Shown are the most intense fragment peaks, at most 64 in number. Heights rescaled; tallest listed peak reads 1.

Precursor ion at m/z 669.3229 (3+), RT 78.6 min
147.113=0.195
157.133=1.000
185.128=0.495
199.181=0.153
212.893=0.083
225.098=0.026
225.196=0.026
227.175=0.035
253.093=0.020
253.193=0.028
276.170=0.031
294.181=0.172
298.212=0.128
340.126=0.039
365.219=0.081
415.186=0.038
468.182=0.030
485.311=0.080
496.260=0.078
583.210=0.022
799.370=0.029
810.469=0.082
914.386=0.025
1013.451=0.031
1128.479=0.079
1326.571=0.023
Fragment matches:
y1 147.113
y2 294.181
y3 365.219
y4 496.260
y7 799.370
y8 914.386
y9 1013.451
y10 1128.479
b2 185.128
b3 298.212
y2-H2O 276.170
a2 157.133
IL-CO internal 199.181
SH internal 225.098
IL internal 227.175
HD internal 253.093
SHD internal 340.126
Sequences that fit:
1. AILLDGASHDVDSSEMAFK [near certain, 99%]
Mods: none
Molecular formula: C86H136N22O31S
Theoretical neutral mass: 2004.9463 Da
Error: +0.3 ppm
Explained intensity: 86%

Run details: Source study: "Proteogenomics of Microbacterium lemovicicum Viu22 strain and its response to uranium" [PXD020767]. Species: Microbacterium sp. LEw-1055. Sample conditions: strain: Viu22. Digested with trypsin. These spectra were measured on Q Exactive HF.